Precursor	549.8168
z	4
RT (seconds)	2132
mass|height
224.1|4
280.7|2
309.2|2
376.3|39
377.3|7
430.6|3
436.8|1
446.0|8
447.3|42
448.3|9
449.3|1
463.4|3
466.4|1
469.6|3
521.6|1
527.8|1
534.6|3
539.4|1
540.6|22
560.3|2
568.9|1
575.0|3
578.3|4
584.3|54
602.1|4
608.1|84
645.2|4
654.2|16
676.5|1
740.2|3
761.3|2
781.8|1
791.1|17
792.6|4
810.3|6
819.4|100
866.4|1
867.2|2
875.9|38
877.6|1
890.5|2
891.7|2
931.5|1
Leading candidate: (+229.16)-VFSLDVPDHPAATGLAK(+229.16) [secure]
PTMs: a TMT 6/10/11-plex tag on the N-terminus and a TMT 6/10/11-plex tag on K17 | Mass error: +1.1 ppm | Protein match: Protein phosphatase 1 regulatory subunit 29 (ELFN2, Q5R3F8) | Precursor neutral mass: 2195.238 Da | Stretches of unproven order: V1-D5, P7-A12, T13-G14
Explained peaks: 819.4 b14^2, 447.3 y2, 376.3 y1, 875.9 b15^2, 654.2 y11^2, 377.3 y1+i, 224.1 y2^2, 740.2 b12^2, 469.6 y12^3, 890.5 b6

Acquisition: The analysed material came from Homo sapiens. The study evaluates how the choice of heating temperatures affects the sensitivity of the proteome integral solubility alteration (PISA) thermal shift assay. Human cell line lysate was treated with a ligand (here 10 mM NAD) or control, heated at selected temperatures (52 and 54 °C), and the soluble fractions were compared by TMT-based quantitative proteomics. Sample details: material: cell line lysate. Cleavage enzyme: trypsin. Fragmentation by CID; spectra measured on Orbitrap Fusion. Fragments were measured at unit resolution, so match them within 0.5 m/z.